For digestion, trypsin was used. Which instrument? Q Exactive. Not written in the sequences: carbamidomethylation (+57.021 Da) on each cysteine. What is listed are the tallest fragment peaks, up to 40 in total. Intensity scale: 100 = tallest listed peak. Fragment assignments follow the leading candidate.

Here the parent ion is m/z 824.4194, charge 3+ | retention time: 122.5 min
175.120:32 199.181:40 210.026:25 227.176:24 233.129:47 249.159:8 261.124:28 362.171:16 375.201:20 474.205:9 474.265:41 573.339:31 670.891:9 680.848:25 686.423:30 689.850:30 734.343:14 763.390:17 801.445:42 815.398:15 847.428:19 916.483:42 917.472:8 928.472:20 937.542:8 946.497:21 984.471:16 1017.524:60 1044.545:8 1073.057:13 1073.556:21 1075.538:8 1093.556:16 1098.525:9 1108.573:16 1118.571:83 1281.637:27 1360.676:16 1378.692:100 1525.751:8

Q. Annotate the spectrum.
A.
- 175.120: y1
- 199.181: a2
- 227.176: b2
- 233.129: PY-CO internal
- 261.124: PY internal
- 362.171: PYT internal
- 375.201: y3
- 474.265: y4
- 573.339: y5
- 680.848: y12-H2O(2+)
- 686.423: y6
- 689.850: y12(2+)
- 763.390: y13(2+)
- 801.445: y7
- 847.428: b8
- 916.483: y8
- 928.472: b9-H2O
- 946.497: b9
- 1017.524: y9
- 1075.538: b10-H2O
- 1093.556: b10
- 1118.571: y10
- 1281.637: y11
- 1360.676: y12-H2O
- 1378.692: y12
- 1525.751: y13

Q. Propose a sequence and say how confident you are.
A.
- ILSAEGFEVFPYTTDDLVVAER (prob. 99%)

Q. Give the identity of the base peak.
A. You are looking at y12 at m/z 1378.692, which corresponds to the last 12 residues (PYTTDDLVVAER), charge 1+.

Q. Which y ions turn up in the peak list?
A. y1, y3, y4, y5, y6, y7, y8, y9, y10, y11, y12 and y13.